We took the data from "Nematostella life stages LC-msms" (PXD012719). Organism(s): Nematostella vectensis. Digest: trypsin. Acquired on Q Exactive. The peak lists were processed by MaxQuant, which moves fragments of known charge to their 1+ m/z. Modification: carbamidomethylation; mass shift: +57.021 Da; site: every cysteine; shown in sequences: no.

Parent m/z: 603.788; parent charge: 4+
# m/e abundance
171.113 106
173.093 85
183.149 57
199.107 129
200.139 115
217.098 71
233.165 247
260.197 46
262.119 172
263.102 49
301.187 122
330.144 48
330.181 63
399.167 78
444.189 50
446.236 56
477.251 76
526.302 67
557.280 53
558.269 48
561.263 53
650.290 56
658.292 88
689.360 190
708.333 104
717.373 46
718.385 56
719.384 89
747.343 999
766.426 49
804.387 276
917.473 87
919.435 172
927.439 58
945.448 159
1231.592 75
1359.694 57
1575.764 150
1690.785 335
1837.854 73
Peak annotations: y2 +LK (260.197), y4 +HE (526.302), y5 +Y (689.360), y6 +D (804.387), y7 +I (917.473), y10 +DQA (1231.592), y11 +K (1359.694), y13 +TD (1575.764), y14 +D (1690.785), y15 +F (1837.854), y15^2 (919.435), b3-18 (330.144), b4-18 (444.189), b5-18 (557.280), a2 (173.093)
Leading candidate: EAFNLFDTDKDQAIDYHELK
Match probability: 99%
Modified residues: none
Calculated mass: 2411.1281 Da
Share of listed intensity explained: 36%
Bond coverage: 10 of 19
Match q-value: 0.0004
Organism: Nematostella vectensis
Observed mass: 2411.123 Da